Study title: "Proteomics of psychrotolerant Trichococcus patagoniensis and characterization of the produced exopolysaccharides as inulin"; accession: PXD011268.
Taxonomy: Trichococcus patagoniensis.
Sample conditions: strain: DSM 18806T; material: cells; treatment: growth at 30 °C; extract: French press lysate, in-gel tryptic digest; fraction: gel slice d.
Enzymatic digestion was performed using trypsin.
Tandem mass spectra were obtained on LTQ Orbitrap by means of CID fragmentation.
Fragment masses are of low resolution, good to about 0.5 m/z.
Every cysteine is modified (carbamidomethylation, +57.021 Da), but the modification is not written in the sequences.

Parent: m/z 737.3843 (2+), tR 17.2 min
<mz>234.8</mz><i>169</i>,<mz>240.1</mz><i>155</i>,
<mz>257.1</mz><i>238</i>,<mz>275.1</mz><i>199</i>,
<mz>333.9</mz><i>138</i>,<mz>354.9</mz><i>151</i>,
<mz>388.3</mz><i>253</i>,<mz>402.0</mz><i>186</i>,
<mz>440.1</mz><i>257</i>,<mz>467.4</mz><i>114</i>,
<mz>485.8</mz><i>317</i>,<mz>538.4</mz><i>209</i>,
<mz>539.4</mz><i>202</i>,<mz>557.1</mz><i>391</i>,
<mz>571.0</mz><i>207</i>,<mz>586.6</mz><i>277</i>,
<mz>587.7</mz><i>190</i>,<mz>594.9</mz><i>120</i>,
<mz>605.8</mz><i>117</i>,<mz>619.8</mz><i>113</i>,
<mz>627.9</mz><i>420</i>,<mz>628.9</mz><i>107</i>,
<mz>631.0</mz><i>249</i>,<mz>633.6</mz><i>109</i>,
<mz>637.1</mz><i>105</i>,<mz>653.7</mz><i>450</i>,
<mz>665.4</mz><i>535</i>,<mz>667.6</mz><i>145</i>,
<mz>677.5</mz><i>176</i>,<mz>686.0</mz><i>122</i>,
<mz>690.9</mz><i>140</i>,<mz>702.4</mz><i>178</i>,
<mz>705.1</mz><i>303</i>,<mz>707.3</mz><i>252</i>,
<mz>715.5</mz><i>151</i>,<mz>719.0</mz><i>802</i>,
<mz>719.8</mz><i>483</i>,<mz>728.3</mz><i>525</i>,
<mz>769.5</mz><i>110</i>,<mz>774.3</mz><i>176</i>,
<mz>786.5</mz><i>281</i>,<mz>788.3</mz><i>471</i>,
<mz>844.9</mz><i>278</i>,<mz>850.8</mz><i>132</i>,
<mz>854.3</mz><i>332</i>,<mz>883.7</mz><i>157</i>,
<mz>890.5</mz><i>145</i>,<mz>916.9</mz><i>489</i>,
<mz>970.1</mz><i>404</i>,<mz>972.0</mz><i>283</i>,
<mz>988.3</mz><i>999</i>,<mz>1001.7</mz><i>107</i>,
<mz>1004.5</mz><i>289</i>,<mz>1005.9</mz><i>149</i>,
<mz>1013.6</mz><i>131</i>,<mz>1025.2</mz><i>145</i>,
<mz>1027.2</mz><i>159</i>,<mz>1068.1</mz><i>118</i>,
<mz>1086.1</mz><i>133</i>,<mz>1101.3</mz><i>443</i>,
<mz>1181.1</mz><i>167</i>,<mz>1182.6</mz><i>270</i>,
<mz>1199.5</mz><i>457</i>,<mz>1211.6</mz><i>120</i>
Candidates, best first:
1. EATAIAETNANIQK - high, 99%
Modified residues: none
Chemical formula: C61H104N18O24
Theoretical neutral mass: 1472.7471 Da
Error: +4.7 ppm
Share of listed intensity explained: 26%
Bond coverage: 6 of 13
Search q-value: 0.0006
Protein match: Uncharacterized protein YpmB (C8U37_10781, A0A2T5ILM2)
Protein positions: 37-50
Species: Trichococcus patagoniensis
Residues whose order the peaks leave open: E1-A4, T8-N11, Q13-K14
Matched peaks:
<mz>234.8</mz><i>169</i> [n/a],<mz>240.1</mz><i>155</i> [n/a],
<mz>257.1</mz><i>238</i> [y2-H2O],<mz>275.1</mz><i>199</i> [y2],
<mz>333.9</mz><i>138</i> [n/a],<mz>354.9</mz><i>151</i> [b4-H2O],
<mz>388.3</mz><i>253</i> [y3],<mz>402.0</mz><i>186</i> [n/a],
<mz>440.1</mz><i>257</i> [n/a],<mz>467.4</mz><i>114</i> [n/a],
<mz>485.8</mz><i>317</i> [n/a],<mz>538.4</mz><i>209</i> [n/a],
<mz>539.4</mz><i>202</i> [n/a],<mz>557.1</mz><i>391</i> [b6],
<mz>571.0</mz><i>207</i> [n/a],<mz>586.6</mz><i>277</i> [n/a],
<mz>587.7</mz><i>190</i> [n/a],<mz>594.9</mz><i>120</i> [n/a],
<mz>605.8</mz><i>117</i> [n/a],<mz>619.8</mz><i>113</i> [n/a],
<mz>627.9</mz><i>420</i> [n/a],<mz>628.9</mz><i>107</i> [n/a],
<mz>631.0</mz><i>249</i> [n/a],<mz>633.6</mz><i>109</i> [n/a],
<mz>637.1</mz><i>105</i> [n/a],<mz>653.7</mz><i>450</i> [n/a],
<mz>665.4</mz><i>535</i> [n/a],<mz>667.6</mz><i>145</i> [n/a],
<mz>677.5</mz><i>176</i> [n/a],<mz>686.0</mz><i>122</i> [b7],
<mz>690.9</mz><i>140</i> [n/a],<mz>702.4</mz><i>178</i> [n/a],
<mz>705.1</mz><i>303</i> [n/a],<mz>707.3</mz><i>252</i> [n/a],
<mz>715.5</mz><i>151</i> [n/a],<mz>719.0</mz><i>802</i> [n/a],
<mz>719.8</mz><i>483</i> [n/a],<mz>728.3</mz><i>525</i> [parent-H2O++],
<mz>769.5</mz><i>110</i> [n/a],<mz>774.3</mz><i>176</i> [n/a],
<mz>786.5</mz><i>281</i> [n/a],<mz>788.3</mz><i>471</i> [y7],
<mz>844.9</mz><i>278</i> [n/a],<mz>850.8</mz><i>132</i> [n/a],
<mz>854.3</mz><i>332</i> [n/a],<mz>883.7</mz><i>157</i> [n/a],
<mz>890.5</mz><i>145</i> [n/a],<mz>916.9</mz><i>489</i> [n/a],
<mz>970.1</mz><i>404</i> [n/a],<mz>972.0</mz><i>283</i> [n/a],
<mz>988.3</mz><i>999</i> [y9],<mz>1001.7</mz><i>107</i> [n/a],
<mz>1004.5</mz><i>289</i> [n/a],<mz>1005.9</mz><i>149</i> [n/a],
<mz>1013.6</mz><i>131</i> [n/a],<mz>1025.2</mz><i>145</i> [n/a],
<mz>1027.2</mz><i>159</i> [n/a],<mz>1068.1</mz><i>118</i> [n/a],
<mz>1086.1</mz><i>133</i> [n/a],<mz>1101.3</mz><i>443</i> [y10],
<mz>1181.1</mz><i>167</i> [n/a],<mz>1182.6</mz><i>270</i> [n/a],
<mz>1199.5</mz><i>457</i> [b12],<mz>1211.6</mz><i>120</i> [n/a]